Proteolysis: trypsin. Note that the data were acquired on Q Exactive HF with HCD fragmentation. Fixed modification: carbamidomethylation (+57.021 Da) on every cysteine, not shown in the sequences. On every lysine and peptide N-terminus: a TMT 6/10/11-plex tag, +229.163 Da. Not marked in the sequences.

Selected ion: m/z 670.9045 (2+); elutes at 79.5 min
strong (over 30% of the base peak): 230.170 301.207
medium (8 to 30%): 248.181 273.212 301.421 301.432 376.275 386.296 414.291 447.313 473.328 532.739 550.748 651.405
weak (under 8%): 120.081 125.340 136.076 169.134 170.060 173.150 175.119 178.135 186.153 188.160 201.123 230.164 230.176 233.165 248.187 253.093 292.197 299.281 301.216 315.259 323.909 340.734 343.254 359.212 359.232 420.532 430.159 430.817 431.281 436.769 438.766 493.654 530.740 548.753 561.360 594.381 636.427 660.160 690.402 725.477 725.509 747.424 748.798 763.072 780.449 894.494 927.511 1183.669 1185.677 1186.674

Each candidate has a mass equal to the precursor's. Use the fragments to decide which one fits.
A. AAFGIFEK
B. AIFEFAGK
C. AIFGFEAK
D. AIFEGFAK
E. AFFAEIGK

The answer is D.

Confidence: firm, 99%
Labelled peaks: y1 at 376.275, y2 at 447.313, y3 at 594.381, y4 at 651.405, y5 at 780.449, y6 at 927.511, b1 at 301.207, b2 at 414.291, b3 at 561.360, b4 at 690.402, b5 at 747.424, b6 at 894.494, a1 at 273.212, a2 at 386.296, immonium F at 120.081, intact tag at 230.170